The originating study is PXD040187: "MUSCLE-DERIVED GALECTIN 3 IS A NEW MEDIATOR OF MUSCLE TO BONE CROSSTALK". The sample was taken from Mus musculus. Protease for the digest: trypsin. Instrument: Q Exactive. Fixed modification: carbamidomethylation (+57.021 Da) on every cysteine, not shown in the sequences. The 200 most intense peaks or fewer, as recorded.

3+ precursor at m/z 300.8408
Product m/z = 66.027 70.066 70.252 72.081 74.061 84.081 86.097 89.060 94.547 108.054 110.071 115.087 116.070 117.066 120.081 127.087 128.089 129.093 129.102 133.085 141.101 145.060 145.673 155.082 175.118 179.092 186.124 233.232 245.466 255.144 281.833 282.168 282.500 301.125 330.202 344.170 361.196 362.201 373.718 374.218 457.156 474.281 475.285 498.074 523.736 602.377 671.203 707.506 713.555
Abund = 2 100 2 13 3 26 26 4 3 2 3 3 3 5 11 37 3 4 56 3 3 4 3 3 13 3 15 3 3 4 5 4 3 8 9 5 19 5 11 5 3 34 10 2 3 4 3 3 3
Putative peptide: GPSGKLWR
Chance of being right: 99%
Competing matches: nothing close
Calculated mass: 899.4977 Da
Bonds covered: 7 of 7
Measured neutral mass: 899.501 Da
Residues whose order the peaks leave open: none
Labelled peaks: {"70.066": "P immonium", "127.087": "a2", "474.281": "y3", "86.097": "L/I immonium", "84.081": "K-NH3 immonium", "361.196": "y2", "186.124": "int. GK", "175.118": "y1", "373.718": "y6^2", "475.285": "y3+i", "330.202": "y5^2", "281.833": "y7^3", "362.201": "y2+i", "117.066": "int. SG-CO", "374.218": "y6^2+i", "344.170": "y2-NH3", "602.377": "y4", "145.060": "int. SG", "282.168": "y7^3+i", "128.089": "a2+i", "282.500": "y7^3+2i", "155.082": "b2"}